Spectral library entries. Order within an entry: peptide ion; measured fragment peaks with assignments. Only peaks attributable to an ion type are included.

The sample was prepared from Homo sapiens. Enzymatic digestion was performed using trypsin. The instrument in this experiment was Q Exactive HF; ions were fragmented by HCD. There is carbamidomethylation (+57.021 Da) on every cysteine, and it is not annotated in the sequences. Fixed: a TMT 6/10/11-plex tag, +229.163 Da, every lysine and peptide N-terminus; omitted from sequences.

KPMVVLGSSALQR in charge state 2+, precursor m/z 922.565
m/z = 112.087; ab = 4; ion = imm. R-NH3 / m/z = 158.092; ab = 6; ion = y1-NH3 / m/z = 175.119; ab = 23; ion = y1 / m/z = 229.101; ab = 6; ion = PM internal / m/z = 230.170; ab = 100; ion = intact tag /
m/z = 286.151; ab = 8; ion = y2-NH3 / m/z = 303.178; ab = 4; ion = y2 / m/z = 328.169; ab = 9; ion = PMV internal / m/z = 427.238; ab = 6; ion = PMVV internal / m/z = 487.299; ab = 4; ion = y4 /
m/z = 559.434; ab = 35; ion = a1 / m/z = 563.875; ab = 6; ion = b6 2+ / m/z = 587.428; ab = 62; ion = b1 / m/z = 592.387; ab = 4; ion = b7 2+ / m/z = 592.886; ab = 4; ion = b7 2+ isotope /
m/z = 626.896; ab = 4; ion = b8-H2O 2+ / m/z = 635.902; ab = 6; ion = b8 2+ / m/z = 670.412; ab = 7; ion = b9-H2O 2+ / m/z = 705.932; ab = 4; ion = b10-H2O 2+ / m/z = 718.385; ab = 6; ion = y7 /
m/z = 815.521; ab = 6; ion = b3 / m/z = 831.467; ab = 5; ion = y8 / m/z = 886.595; ab = 5; ion = a4 / m/z = 914.591; ab = 8; ion = b4 / m/z = 930.537; ab = 4; ion = y9 /
m/z = 931.538; ab = 4; ion = y9 isotope / m/z = 1013.660; ab = 9; ion = b5 / m/z = 1126.739; ab = 5; ion = b6 / m/z = 1239.686; ab = 6; ion = y12-H2O / m/z = 1257.698; ab = 62; ion = y12
Confidence: 0.99

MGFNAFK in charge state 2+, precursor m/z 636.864
m/z = 120.081; ab = 9; ion = imm. F / m/z = 177.102; ab = 1; ion = GF-CO internal / m/z = 186.087; ab = 2; ion = NA internal / m/z = 205.097; ab = 2; ion = GF internal / m/z = 230.170; ab = 100; ion = intact tag /
m/z = 262.118; ab = 1; ion = FN internal / m/z = 319.140; ab = 4; ion = GFN internal / m/z = 333.156; ab = 2; ion = FNA internal / m/z = 333.216; ab = 16; ion = a1 / m/z = 361.211; ab = 18; ion = b1 /
m/z = 376.276; ab = 26; ion = y1 / m/z = 390.177; ab = 3; ion = GFNA internal / m/z = 390.238; ab = 3; ion = a2 / m/z = 418.232; ab = 16; ion = b2 / m/z = 523.345; ab = 17; ion = y2 /
m/z = 537.306; ab = 14; ion = a3 / m/z = 565.301; ab = 9; ion = b3 / m/z = 594.381; ab = 12; ion = y3 / m/z = 651.350; ab = 6; ion = a4 / m/z = 679.344; ab = 32; ion = b4 /
m/z = 691.398; ab = 2; ion = y4-NH3 / m/z = 708.424; ab = 7; ion = y4 / m/z = 722.385; ab = 9; ion = a5 / m/z = 750.380; ab = 16; ion = b5 / m/z = 855.493; ab = 4; ion = y5 /
m/z = 869.454; ab = 7; ion = a6 / m/z = 897.450; ab = 6; ion = b6 / m/z = 912.514; ab = 11; ion = y6
Confidence: 0.99

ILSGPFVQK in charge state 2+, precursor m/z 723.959
m/z = 120.081; ab = 3; ion = imm. F / m/z = 155.081; ab = 3; ion = GP internal / m/z = 217.134; ab = 3; ion = PF-CO internal / m/z = 230.170; ab = 100; ion = intact tag / m/z = 245.128; ab = 3; ion = PF internal /
m/z = 302.150; ab = 4; ion = GPF internal / m/z = 315.259; ab = 29; ion = a1 / m/z = 343.254; ab = 42; ion = b1 / m/z = 376.276; ab = 22; ion = y1 / m/z = 389.183; ab = 2; ion = SGPF internal /
m/z = 428.343; ab = 4; ion = a2 / m/z = 456.338; ab = 20; ion = b2 / m/z = 487.308; ab = 6; ion = y2-NH3 / m/z = 504.334; ab = 18; ion = y2 / m/z = 515.376; ab = 3; ion = a3 /
m/z = 525.361; ab = 2; ion = b3-H2O / m/z = 543.370; ab = 12; ion = b3 / m/z = 582.380; ab = 3; ion = b4-H2O / m/z = 600.392; ab = 10; ion = b4 / m/z = 603.403; ab = 10; ion = y3 /
m/z = 750.473; ab = 2; ion = y4 / m/z = 816.518; ab = 8; ion = a6 / m/z = 844.512; ab = 9; ion = b6 / m/z = 847.524; ab = 10; ion = y5 / m/z = 904.546; ab = 10; ion = y6 /
m/z = 915.587; ab = 4; ion = a7 / m/z = 943.581; ab = 6; ion = b7 / m/z = 991.578; ab = 12; ion = y7 / m/z = 1071.639; ab = 4; ion = b8 / m/z = 1104.660; ab = 11; ion = y8
Confidence: 0.99

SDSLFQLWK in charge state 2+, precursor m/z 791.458
m/z = 120.081; ab = 47; ion = imm. F / m/z = 159.092; ab = 7; ion = imm. W / m/z = 230.170; ab = 100; ion = intact tag / m/z = 289.207; ab = 5; ion = a1 / m/z = 317.202; ab = 7; ion = b1 /
m/z = 376.276; ab = 49; ion = y1 / m/z = 432.229; ab = 35; ion = b2 / m/z = 491.267; ab = 6; ion = a3 / m/z = 519.262; ab = 22; ion = b3 / m/z = 562.356; ab = 27; ion = y2 /
m/z = 604.351; ab = 14; ion = a4 / m/z = 632.346; ab = 27; ion = b4 / m/z = 675.440; ab = 13; ion = y3 / m/z = 751.420; ab = 10; ion = a5 / m/z = 779.414; ab = 25; ion = b5 /
m/z = 803.500; ab = 5; ion = y4 / m/z = 879.477; ab = 10; ion = a6 / m/z = 907.473; ab = 36; ion = b6 / m/z = 950.568; ab = 7; ion = y5 / m/z = 1020.557; ab = 10; ion = b7
Confidence: 0.99

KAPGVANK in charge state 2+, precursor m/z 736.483
m/z = 230.170; ab = 100; ion = intact tag / m/z = 376.276; ab = 14; ion = y1 / m/z = 473.292; ab = 2; ion = y2-NH3 / m/z = 490.318; ab = 12; ion = y2 / m/z = 544.331; ab = 3; ion = y3-NH3 /
m/z = 559.433; ab = 19; ion = a1 / m/z = 561.356; ab = 16; ion = y3 / m/z = 587.428; ab = 76; ion = b1 / m/z = 630.470; ab = 14; ion = a2 / m/z = 658.465; ab = 34; ion = b2 /
m/z = 660.425; ab = 5; ion = y4 / m/z = 717.447; ab = 7; ion = y5 / m/z = 797.473; ab = 3; ion = y6-NH3 / m/z = 812.538; ab = 8; ion = b4 / m/z = 814.498; ab = 52; ion = y6 /
m/z = 883.612; ab = 10; ion = a5 / m/z = 885.535; ab = 31; ion = y7 / m/z = 911.608; ab = 12; ion = b5 / m/z = 982.642; ab = 6; ion = b6 / m/z = 1096.688; ab = 8; ion = b7
Confidence: 0.99

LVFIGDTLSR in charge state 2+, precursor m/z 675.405
m/z = 112.087; ab = 5; ion = imm. R-NH3 / m/z = 120.081; ab = 28; ion = imm. F / m/z = 158.092; ab = 13; ion = y1-NH3 / m/z = 175.119; ab = 32; ion = y1 / m/z = 230.170; ab = 100; ion = intact tag /
m/z = 245.124; ab = 10; ion = y2-NH3 / m/z = 247.144; ab = 4; ion = VF internal / m/z = 262.151; ab = 5; ion = y2 / m/z = 274.103; ab = 5; ion = GDT internal / m/z = 315.259; ab = 18; ion = a1 /
m/z = 343.254; ab = 33; ion = b1 / m/z = 414.328; ab = 6; ion = a2 / m/z = 442.323; ab = 35; ion = b2 / m/z = 458.272; ab = 4; ion = y4-H2O / m/z = 476.283; ab = 38; ion = y4 /
m/z = 561.397; ab = 4; ion = a3 / m/z = 589.391; ab = 25; ion = b3 / m/z = 648.331; ab = 4; ion = y6 / m/z = 702.475; ab = 7; ion = b4 / m/z = 759.496; ab = 5; ion = b5 /
m/z = 761.416; ab = 5; ion = y7 / m/z = 874.524; ab = 19; ion = b6 / m/z = 908.483; ab = 10; ion = y8 / m/z = 975.572; ab = 4; ion = b7 / m/z = 1007.552; ab = 10; ion = y9
Confidence: 0.99